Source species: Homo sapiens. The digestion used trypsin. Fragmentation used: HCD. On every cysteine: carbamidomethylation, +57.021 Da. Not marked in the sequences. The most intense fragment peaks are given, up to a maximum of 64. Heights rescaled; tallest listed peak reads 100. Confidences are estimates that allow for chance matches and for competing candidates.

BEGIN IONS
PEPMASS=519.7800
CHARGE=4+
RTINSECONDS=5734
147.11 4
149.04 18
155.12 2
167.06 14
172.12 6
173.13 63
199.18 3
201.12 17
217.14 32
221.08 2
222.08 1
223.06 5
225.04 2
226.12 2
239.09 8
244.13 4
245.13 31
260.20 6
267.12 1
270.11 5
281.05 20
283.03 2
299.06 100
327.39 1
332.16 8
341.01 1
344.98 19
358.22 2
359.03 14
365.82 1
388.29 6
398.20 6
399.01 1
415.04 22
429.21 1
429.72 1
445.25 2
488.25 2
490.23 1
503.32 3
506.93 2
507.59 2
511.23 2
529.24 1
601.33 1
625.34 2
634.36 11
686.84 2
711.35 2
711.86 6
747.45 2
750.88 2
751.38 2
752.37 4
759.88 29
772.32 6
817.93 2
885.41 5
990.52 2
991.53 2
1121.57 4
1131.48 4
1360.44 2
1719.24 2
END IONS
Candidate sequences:
- TVMLIPGDKMNEIMDKLK (99%)
Modified residues: none | Precursor error: +3.8 ppm | Cleavages seen: 14 of 17 | Source protein: BRCA2 and CDKN1A-interacting protein (BCCIP, Q9P287) | Position in protein: 292-309 | Observed mass: 2075.091 Da
Peak labels: 173.13 = a2; 759.88 = y13^2; 201.12 = b2; 634.36 = y5; 332.16 = b3; 398.20 = int. PGDK; 260.20 = y2; 388.29 = y3; 270.11 = int. PGD; 147.11 = y1; 1121.57 = y9; 503.32 = y4; 506.93 = y13^3; 751.38 = y13-17^2; 711.35 = y12^2; 991.53 = y8+i; 625.34 = y10^2; 445.25 = b4; 990.52 = y8; 358.22 = int. MLI; 747.45 = y6; 750.88 = y13-18^2; 488.25 = int. IMDK; 529.24 = int. PGDKM